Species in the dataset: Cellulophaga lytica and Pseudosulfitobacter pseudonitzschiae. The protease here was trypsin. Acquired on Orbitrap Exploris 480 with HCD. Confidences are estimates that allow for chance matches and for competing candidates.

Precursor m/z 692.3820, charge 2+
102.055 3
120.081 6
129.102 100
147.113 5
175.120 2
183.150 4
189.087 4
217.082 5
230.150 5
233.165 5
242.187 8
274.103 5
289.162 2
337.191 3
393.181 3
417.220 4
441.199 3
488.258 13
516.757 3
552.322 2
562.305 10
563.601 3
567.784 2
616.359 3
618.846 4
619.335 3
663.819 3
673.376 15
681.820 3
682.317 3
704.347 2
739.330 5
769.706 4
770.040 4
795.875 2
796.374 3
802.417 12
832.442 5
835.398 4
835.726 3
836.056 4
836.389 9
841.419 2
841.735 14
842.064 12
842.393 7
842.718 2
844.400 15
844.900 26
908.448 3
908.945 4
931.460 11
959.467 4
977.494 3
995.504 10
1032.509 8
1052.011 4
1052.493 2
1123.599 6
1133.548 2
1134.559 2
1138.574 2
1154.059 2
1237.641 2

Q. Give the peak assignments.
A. 102.055: immonium E, 120.081: immonium F, 129.102: y1-H2O, 147.113: y1, 233.165: a2, 552.322: b4, 562.305: y9^2, 618.846: y10^2, 704.347: y6, 832.442: y7, 977.494: y8-H2O, 995.504: y8, 1123.599: y9, 1138.574: b9, 1237.641: b10

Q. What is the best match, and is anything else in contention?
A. FLKYKEEEAVK
P(correct): 99%
Apparently also in the isolation window: LKSEGFGQTKPLDDNTTEEGKAQNR/4 at m/z 691.60, with 175.120: y1, 242.187: b2, 289.162: y2, 417.220: y3, 488.258: y4, 673.376: y6, 802.417: y7, 931.460: y8, 1032.509: y9